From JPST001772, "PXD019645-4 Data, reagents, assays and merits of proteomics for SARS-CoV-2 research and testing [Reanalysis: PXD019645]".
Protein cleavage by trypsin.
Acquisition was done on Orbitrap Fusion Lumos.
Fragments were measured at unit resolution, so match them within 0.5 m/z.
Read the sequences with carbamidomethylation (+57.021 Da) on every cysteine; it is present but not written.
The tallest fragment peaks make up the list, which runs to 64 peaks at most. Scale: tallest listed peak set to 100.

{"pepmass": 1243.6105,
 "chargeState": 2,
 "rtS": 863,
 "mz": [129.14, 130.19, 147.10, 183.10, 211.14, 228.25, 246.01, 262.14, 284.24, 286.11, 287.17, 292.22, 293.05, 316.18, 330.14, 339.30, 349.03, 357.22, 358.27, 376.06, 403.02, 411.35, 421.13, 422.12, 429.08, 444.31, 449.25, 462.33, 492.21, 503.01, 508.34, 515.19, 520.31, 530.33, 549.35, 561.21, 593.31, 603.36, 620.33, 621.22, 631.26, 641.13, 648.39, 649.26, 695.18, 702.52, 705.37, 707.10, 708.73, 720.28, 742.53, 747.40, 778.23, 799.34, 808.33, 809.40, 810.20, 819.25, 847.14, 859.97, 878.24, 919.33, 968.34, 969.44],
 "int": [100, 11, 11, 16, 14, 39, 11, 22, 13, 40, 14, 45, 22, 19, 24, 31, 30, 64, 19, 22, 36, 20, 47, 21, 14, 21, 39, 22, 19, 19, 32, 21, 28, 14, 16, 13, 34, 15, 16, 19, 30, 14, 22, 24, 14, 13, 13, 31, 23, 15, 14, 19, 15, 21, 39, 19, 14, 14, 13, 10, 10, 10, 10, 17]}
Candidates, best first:
1. VKEYQVETIVDTLCTNMLSDK (very high)
Modifications: only the fixed ones
Calculated mass: 2485.2080 Da
Share of listed intensity explained: 46%
Neutral mass: 2485.206 Da
Residues whose order the peaks leave open: V1-K2, E7-V10, D11-L13
Annotated peaks: 147.10 y(1); 262.14 y(2); 349.03 y(3); 462.33 y(4); 593.31 y(5); 707.10 y(6); 808.33 y(7); 968.34 y(8); 649.26 y(11)++; 228.25 b(2); 357.22 b(3); 520.31 b(4); 648.39 b(5); 747.40 b(6); 129.14 y(1)-H2O; 444.31 y(4)-H2O; 211.14 b(2)-NH3; 339.30 b(3)-H2O; 631.26 b(5)-NH3; 492.21 a(4); 620.33 a(5); 358.27 b(3) isotope; 809.40 y(7) isotope